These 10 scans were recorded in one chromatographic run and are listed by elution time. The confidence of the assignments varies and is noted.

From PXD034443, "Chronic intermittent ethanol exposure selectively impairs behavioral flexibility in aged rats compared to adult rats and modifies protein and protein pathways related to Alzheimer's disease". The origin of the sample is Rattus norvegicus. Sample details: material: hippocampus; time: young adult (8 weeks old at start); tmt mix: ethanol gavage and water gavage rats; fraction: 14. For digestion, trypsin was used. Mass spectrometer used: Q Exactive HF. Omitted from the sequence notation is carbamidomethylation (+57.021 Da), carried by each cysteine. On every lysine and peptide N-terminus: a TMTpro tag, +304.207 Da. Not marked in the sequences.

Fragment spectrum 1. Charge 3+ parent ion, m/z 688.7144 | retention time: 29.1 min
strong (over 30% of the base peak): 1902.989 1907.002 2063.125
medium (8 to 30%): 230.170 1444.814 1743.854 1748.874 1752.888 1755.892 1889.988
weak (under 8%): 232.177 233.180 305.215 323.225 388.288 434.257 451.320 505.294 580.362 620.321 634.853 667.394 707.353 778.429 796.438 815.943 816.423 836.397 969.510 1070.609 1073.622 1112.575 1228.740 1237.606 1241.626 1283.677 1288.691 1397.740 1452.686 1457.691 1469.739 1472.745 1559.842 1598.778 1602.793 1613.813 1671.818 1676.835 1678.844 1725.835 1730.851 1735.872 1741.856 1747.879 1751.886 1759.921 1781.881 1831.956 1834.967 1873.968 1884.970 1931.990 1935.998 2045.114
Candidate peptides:
- EADSEKESEK | 0.90
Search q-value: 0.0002
Protein: SWI/SNF related, matrix associated, actin dependent regulator of chromatin, subfamily c, member 2 (Smarcc2, D4A510)
Fragment matches: 305.215 intact tag, 434.257 b1, 451.320 y1, 505.294 b2, 580.362 y2, 620.321 b3, 634.853 b6²⁺, 667.394 y3, 707.353 b4, 778.429 y4-H2O, 796.438 y4, 815.943 y9²⁺, 836.397 b5, 1228.740 y5, 1397.740 b7, 1444.814 y7, 1559.842 y8, 1613.813 b9

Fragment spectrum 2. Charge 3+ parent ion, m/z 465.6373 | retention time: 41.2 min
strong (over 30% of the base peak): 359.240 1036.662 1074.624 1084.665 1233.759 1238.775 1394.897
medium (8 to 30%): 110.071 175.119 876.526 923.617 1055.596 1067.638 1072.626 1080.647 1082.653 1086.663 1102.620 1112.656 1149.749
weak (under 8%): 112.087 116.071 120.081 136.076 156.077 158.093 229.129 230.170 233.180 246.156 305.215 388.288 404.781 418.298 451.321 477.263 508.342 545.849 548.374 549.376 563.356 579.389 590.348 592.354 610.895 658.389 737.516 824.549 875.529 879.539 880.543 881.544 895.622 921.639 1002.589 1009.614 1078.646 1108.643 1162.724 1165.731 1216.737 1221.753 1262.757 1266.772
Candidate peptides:
- KALDIAR | 0.70
- KALDLAR | 0.30
I/L variants: identical fragment masses.
Fragment matches, assuming the first: 112.087 imm. R-NH3, 158.093 y1-NH3, 175.119 y1, 229.129 y2-NH3, 246.156 y2, 305.215 intact tag, 359.240 y3, 404.781 b2²⁺, 610.895 b6²⁺, 658.389 y6, 737.516 b1, 921.639 b3, 1036.662 b4, 1149.749 b5, 1394.897 p

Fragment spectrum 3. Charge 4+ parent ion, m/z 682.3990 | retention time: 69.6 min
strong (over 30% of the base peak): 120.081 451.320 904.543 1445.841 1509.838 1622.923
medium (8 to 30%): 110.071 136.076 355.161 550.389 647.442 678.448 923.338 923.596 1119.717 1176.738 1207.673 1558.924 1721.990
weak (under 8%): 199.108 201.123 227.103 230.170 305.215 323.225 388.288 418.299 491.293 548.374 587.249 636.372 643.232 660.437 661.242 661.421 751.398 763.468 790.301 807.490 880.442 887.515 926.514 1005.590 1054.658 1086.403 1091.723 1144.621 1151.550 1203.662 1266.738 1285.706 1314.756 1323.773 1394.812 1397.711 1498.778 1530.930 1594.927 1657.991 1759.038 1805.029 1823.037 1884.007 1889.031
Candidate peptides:
- WKPVGM(+15.99)ADLVTPEQVK | 0.99
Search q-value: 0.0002
Protein: Auxilin (Dnajc6, A0A8I6AMT9)
Fragment matches: 199.108 internal TP, 201.123 internal VT, 227.103 internal PE, 305.215 intact tag, 355.161 internal PEQ, 451.320 y1, 491.293 b1, 550.389 y2, 587.249 internal PVGM(+15.99)AD, 660.437 y3-H2O, 661.421 y3-NH3, 678.448 y3, 807.490 y4, 887.515 y5-NH3, 904.543 y5, 923.596 b2, 1005.590 y6, 1091.723 a4, 1119.717 b4, 1176.738 b5, 1314.756 y9-H2O, 1323.773 b6, 1394.812 b7, 1445.841 b8-CH4SO, 1509.838 b8, 1558.924 b9-CH4SO, 1594.927 a9, 1622.923 b9, 1657.991 b10-CH4SO, 1721.990 b10, 1759.038 b11-CH4SO, 1805.029 b11-H2O, 1823.037 b11

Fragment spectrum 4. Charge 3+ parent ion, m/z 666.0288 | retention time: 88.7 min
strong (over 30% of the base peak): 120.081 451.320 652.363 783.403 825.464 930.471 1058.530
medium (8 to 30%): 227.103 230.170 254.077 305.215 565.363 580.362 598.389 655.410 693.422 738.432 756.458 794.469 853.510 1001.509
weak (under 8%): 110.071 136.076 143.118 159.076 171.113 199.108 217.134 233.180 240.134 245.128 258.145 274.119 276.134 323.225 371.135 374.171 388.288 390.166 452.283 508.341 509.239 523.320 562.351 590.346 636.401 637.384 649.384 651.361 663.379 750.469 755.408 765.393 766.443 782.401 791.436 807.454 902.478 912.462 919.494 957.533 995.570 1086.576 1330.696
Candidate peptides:
- FAEMFAGISASEK | 0.99
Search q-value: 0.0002
Protein: Aryl hydrocarbon receptor nuclear translocator 2 (Arnt2, Q78E60)
Fragment matches: 120.081 imm. F, 143.118 internal GI-CO, 159.076 internal SA, 171.113 internal GI, 240.134 internal GIS-H2O, 258.145 internal GIS, 276.134 internal FAG, 305.215 intact tag, 451.320 y1, 452.283 b1, 523.320 b2, 562.351 y2-H2O, 580.362 y2, 649.384 y3-H2O, 652.363 b3, 738.432 y4, 755.408 a4, 765.393 b4-H2O, 783.403 b4, 807.454 y5-H2O, 825.464 y5, 902.478 a5, 912.462 b5-H2O, 930.471 b5, 995.570 y7, 1001.509 b6, 1058.530 b7

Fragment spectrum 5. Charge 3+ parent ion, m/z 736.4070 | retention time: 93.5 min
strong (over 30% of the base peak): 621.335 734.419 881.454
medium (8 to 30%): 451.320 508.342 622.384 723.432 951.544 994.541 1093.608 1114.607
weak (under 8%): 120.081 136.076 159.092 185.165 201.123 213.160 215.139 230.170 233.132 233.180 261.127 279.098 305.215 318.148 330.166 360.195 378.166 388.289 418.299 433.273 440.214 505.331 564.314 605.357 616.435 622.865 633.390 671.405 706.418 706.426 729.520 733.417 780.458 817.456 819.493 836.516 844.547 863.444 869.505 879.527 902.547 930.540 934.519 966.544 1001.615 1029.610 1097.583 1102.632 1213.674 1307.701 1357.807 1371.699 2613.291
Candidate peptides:
- GAMGIM(+15.99)LVYDITNGK | 0.99
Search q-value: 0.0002
Fragment matches: 136.076 imm. Y, 185.165 internal LV-CO, 213.160 internal LV, 215.139 internal IT, 233.132 internal IM(+15.99)-CO, 261.127 internal IM(+15.99), 279.098 internal YD, 305.215 intact tag, 318.148 internal GIM(+15.99), 330.166 internal DIT, 360.195 internal M(+15.99)LV, 378.166 internal VYD, 433.273 b2, 451.320 y1, 508.342 y2, 564.314 b3, 605.357 y3-NH3, 621.335 b4, 622.384 y3, 706.426 a5, 723.432 y4, 734.419 b5, 817.456 b6-CH4SO, 819.493 y5-NH3, 836.516 y5, 863.444 b6-H2O, 881.454 b6, 930.540 b7-CH4SO, 934.519 y6-NH3, 951.544 y6, 966.544 a7, 994.541 b7, 1029.610 b8-CH4SO, 1093.608 b8, 1097.583 y7-NH3, 1114.607 y7, 1213.674 y8, 1307.701 b10-CH4SO, 1371.699 b10

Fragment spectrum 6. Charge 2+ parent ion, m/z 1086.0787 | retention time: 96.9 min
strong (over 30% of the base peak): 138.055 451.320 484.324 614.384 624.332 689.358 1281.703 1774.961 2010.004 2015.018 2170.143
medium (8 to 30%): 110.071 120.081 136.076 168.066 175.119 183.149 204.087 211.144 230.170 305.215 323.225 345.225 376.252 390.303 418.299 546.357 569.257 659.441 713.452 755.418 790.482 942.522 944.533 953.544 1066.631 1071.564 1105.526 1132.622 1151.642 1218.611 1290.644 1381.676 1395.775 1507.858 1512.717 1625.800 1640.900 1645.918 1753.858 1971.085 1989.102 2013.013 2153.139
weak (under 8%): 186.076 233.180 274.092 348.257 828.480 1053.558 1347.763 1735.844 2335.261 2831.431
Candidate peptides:
- IQLMYIW(+15.99)VDGTGEGLR | 0.99
Fragment matches: 136.076 imm. Y, 175.119 y1, 305.215 intact tag, 345.225 y3, 390.303 a1, 418.299 b1, 546.357 b2, 659.441 b3, 689.358 y7, 790.482 b4, 953.544 b5, 1066.631 b6, 1105.526 y10, 1218.611 y11, 1381.676 y12, 1512.717 y13, 1625.800 y14, 1735.844 y15-H2O, 1753.858 y15

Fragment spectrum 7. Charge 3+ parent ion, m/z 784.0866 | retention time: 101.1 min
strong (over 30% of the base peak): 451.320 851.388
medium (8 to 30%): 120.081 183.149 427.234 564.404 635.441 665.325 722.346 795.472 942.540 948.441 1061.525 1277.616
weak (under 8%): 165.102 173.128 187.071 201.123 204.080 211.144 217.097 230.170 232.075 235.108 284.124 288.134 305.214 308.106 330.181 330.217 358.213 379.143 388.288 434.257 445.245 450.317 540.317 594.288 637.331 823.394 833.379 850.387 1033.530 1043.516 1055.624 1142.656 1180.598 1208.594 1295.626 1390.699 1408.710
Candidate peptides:
- ECAGEPLFSLFCAIK | 0.99
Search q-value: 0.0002
Fragment matches: 120.081 imm. F, 173.128 internal SL-CO, 183.149 internal PL-CO, 187.071 internal GE, 201.123 internal SL, 204.080 internal CA-CO, 211.144 internal PL, 217.097 internal FS-H2O, 232.075 internal CA, 235.108 internal FS, 284.124 internal GEP, 305.214 intact tag, 308.106 internal FC, 358.213 internal PLF, 379.143 internal FCA, 434.257 b1, 445.245 internal PLFS, 451.320 y1, 564.404 y2, 594.288 b2, 635.441 y3, 637.331 a3, 665.325 b3, 722.346 b4, 795.472 y4, 823.394 a5, 833.379 b5-H2O, 851.388 b5, 942.540 y5, 948.441 b6, 1033.530 a7, 1043.516 b7-H2O, 1055.624 y6, 1061.525 b7, 1142.656 y7, 1180.598 a8, 1208.594 b8, 1277.616 b9-H2O, 1295.626 b9, 1390.699 b10-H2O, 1408.710 b10

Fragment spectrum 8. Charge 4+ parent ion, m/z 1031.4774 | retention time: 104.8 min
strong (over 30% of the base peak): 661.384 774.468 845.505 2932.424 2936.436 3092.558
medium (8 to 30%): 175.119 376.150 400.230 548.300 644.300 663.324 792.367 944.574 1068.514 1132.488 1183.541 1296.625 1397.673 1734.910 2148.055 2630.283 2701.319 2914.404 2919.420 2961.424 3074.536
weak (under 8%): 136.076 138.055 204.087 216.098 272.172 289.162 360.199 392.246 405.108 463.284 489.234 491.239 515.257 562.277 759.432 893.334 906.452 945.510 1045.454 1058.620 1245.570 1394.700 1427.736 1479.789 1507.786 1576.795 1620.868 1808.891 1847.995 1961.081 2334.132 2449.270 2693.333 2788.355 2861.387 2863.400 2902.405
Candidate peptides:
- GADLLAVNTDGNMPYDLCEDEQTLDYLETAMANR | 0.99
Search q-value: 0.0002
Protein: Protein phosphatase 1 regulatory subunit 16A (Ppp1r16a, A6HSC4)
Fragment matches: 136.076 imm. Y, 175.119 y1, 289.162 y2, 360.199 y3, 376.150 internal PYD, 405.108 internal CED, 489.234 internal PYDL, 491.239 y4, 548.300 b3, 562.277 y5, 661.384 b4, 663.324 y6, 774.468 b5, 792.367 y7, 845.505 b6, 944.574 b7, 1058.620 b8, 1068.514 y9, 1183.541 y10, 1296.625 y11, 1397.673 y12, 1427.736 b12-H2O, 1576.795 b13

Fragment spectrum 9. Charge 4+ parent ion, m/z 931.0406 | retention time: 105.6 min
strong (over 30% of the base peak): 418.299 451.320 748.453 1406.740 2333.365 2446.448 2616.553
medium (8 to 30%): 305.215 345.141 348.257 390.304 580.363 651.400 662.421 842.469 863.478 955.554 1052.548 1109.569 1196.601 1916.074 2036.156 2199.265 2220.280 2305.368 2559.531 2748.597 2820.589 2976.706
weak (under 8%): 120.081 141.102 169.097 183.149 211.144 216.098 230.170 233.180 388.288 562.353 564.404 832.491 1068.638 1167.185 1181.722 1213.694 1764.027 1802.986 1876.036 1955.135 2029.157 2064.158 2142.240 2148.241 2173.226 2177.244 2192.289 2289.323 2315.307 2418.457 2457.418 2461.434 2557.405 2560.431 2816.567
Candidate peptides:
- LPFPIIDDKDRDLAILLGMLDPAEK | 0.90
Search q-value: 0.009
Protein: Peroxiredoxin-6 (Prdx6, O35244)
Fragment matches: 120.081 imm. F, 305.215 intact tag, 390.304 a1, 418.299 b1, 451.320 y1, 562.353 y2-H2O, 580.363 y2, 651.400 y3, 662.421 b3, 748.453 y4, 863.478 y5

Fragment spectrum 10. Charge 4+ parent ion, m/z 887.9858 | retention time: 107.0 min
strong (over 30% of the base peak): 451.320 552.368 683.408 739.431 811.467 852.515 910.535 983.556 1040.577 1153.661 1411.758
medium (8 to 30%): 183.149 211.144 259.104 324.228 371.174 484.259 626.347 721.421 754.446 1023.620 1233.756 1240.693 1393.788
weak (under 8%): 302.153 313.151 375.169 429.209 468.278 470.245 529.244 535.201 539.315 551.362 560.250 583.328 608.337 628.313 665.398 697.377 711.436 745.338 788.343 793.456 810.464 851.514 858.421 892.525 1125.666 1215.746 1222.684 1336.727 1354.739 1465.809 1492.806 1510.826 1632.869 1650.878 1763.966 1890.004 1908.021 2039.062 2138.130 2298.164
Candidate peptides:
- YASILMGISNGVGTLSGMVCPIIVGAMTK | 0.90
- YASILMGISNGVGTLSGMVCPLIVGAMTK | 0.05
I/L variants: identical fragment masses.
Fragment matches, assuming the first: 183.149 internal PI-CO, 211.144 internal PI, 259.104 internal SNG, 302.153 internal LMG, 324.228 internal PII, 371.174 internal CPI, 375.169 internal SGMV, 451.320 y1, 468.278 b1, 470.245 internal VCPI, 484.259 internal CPII, 539.315 b2, 552.368 y2, 608.337 b3-H2O, 626.347 b3, 665.398 y3-H2O, 683.408 y3, 711.436 a4, 721.421 b4-H2O, 739.431 b4, 754.446 y4, 793.456 y5-H2O, 811.467 y5, 852.515 b5, 892.525 y6-H2O, 910.535 y6, 983.556 b6, 1023.620 y7, 1040.577 b7, 1125.666 a8, 1153.661 b8, 1215.746 y9-H2O, 1222.684 b9-H2O, 1233.756 y9, 1240.693 b9, 1336.727 b10-H2O, 1354.739 b10, 1393.788 y10, 1411.758 b11, 1492.806 b12-H2O, 1510.826 b12, 1650.878 b14-H2O, 1763.966 b15-H2O, 1908.021 b17-H2O, 2298.164 b20-H2O